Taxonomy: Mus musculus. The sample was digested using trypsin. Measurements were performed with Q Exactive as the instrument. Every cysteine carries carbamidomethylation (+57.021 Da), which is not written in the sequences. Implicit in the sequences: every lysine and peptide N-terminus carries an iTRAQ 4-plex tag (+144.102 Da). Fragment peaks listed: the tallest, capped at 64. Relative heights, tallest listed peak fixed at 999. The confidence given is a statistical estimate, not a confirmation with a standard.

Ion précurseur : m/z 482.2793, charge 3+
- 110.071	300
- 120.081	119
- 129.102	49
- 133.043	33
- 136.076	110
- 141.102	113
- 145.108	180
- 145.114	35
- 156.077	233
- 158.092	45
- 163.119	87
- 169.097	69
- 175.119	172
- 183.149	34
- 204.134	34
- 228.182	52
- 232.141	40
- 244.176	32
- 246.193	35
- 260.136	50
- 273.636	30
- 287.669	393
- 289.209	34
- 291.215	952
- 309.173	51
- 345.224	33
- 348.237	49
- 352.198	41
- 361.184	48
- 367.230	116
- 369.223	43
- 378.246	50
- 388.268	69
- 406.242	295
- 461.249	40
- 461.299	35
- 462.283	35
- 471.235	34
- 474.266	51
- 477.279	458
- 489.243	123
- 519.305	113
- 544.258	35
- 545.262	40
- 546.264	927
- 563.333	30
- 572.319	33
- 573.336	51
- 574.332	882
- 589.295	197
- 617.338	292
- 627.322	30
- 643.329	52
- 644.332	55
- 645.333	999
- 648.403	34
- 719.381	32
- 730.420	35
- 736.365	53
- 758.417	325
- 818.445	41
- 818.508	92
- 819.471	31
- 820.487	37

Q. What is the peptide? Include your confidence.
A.
- DTQGVLIPADK, near certain

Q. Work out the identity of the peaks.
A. b5 = 645.333 | y1 = 291.215 | b4 = 546.264 | y4 = 574.332 | y3 = 477.279 | y4^2 = 287.669 | b6 = 758.417 | y2 = 406.242 | a5 = 617.338 | whole tag = 145.108 | b3 = 489.243 | int(PA-CO) = 141.102 | int(PA) = 169.097 | b1 = 260.136 | b2 = 361.184 | a3 = 461.249 | a1 = 232.141 | a6 = 730.420 | b3-H2O = 471.235 | b5-H2O = 627.322

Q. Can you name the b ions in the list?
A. b1, b2, b3, b4, b5 and b6.